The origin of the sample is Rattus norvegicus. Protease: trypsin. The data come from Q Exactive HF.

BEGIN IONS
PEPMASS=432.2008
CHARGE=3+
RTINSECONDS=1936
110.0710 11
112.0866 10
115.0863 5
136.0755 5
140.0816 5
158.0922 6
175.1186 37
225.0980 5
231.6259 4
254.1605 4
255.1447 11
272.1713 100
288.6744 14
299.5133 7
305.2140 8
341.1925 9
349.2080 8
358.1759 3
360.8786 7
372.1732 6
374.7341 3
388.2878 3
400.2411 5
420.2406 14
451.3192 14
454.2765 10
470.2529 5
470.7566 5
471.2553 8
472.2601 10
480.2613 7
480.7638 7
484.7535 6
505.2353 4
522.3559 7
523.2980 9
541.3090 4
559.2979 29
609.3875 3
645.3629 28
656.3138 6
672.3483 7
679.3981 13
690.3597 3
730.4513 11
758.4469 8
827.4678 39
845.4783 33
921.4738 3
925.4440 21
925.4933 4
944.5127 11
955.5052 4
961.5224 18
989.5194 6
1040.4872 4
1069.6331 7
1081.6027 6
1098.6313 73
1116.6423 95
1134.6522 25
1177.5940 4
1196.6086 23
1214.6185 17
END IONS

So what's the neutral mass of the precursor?
M = (m/z − 1.00728) × 3 = 1293.581 Da.

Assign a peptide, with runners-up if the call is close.
[TMTpro]-DRS[Phospho]LS[Phospho]PR
Probability correct: 0.99
Not ruled out: -

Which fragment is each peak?
imm R-NH3	112.09
y(1)-NH3	158.09
y(1)	175.12
y(2)-H2O	254.16
y(2)-NH3	255.14
y(2)	272.17
b(2)^2	288.67
cleaved tag	305.21
y(3)-H3PO4	341.19
b(3)^2	372.17
b(1)	420.24
y(4)-H3PO4	454.28
b(3)-H3PO4	645.36
b(4)-H3PO4	758.45
b(5)-H3PO4	925.44

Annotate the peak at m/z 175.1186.
The annotation at m/z 175.1186 is y(1), which stands for the last residue (R), charge 1+.

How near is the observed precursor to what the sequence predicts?
Since the calculated m/z is 432.2008, the error works out to +0.1 ppm.

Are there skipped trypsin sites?
1, after R2.

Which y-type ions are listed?
y1 and y2.